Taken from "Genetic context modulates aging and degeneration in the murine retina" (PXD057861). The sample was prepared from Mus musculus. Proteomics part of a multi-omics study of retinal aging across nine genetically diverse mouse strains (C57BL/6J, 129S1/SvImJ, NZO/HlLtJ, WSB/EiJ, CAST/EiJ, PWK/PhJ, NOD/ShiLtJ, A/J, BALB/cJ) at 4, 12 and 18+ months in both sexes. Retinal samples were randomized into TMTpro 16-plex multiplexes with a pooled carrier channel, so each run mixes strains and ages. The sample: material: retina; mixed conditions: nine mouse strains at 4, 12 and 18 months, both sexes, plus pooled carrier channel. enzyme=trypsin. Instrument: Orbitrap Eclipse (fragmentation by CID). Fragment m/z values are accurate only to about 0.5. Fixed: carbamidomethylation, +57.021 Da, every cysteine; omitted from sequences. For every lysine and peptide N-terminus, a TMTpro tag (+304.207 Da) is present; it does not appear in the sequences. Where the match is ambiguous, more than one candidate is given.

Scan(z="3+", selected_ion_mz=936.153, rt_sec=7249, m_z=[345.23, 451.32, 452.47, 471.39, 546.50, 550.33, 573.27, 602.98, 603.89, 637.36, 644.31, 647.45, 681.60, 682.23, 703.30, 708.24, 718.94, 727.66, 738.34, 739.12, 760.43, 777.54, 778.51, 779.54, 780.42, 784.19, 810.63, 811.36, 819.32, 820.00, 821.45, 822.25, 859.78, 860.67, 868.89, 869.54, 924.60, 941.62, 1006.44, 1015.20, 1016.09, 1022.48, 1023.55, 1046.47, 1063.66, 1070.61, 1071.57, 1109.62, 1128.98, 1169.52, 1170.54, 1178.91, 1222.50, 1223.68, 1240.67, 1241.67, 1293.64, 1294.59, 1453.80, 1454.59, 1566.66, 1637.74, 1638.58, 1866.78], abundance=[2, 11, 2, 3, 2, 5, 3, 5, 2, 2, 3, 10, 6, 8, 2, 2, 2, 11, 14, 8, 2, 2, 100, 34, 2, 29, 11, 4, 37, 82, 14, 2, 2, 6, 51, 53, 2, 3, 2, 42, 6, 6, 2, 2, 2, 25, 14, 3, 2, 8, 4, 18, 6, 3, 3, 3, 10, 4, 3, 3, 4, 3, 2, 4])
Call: GCDALNSSLACLAVEYPMVK
Match probability: 99%
Chemical formula: C109[13C]14H202N26[15N]4O37S3
Intensity explained: 68%
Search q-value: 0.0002
From protein: Phosducin (Pdc, Q9QW08)
Residues: 145-164
Measured neutral mass: 2805.437 Da
Order not shown by the fragments: G1-D3, N6-S7
Assigned peaks:
451.32 → y1
452.47 → y1 iso1
471.39 → y5^2
550.33 → y2
637.36 → b3
647.45 → b10^2
681.60 → y3
708.24 → b4
727.66 → b11^2
778.51 → y4
779.54 → y4 iso1
784.19 → b12^2 or y11-H2O^2
810.63 → b13-H2O^2
819.32 → b13^2
821.45 → b5
868.89 → b14^2
941.62 → y5
1015.20 → b16^2
1022.48 → b7
1023.55 → b7 iso1
1070.61 → y6
1071.57 → y6 iso1
1109.62 → b8
1169.52 → y7 or b19-H2O^2
1178.91 → b19^2
1222.50 → b9
1240.67 → y8
1241.67 → y8 iso1
1293.64 → b10
1294.59 → b10 iso1
1453.80 → b11
1566.66 → b12
1637.74 → b13
1638.58 → b13 iso1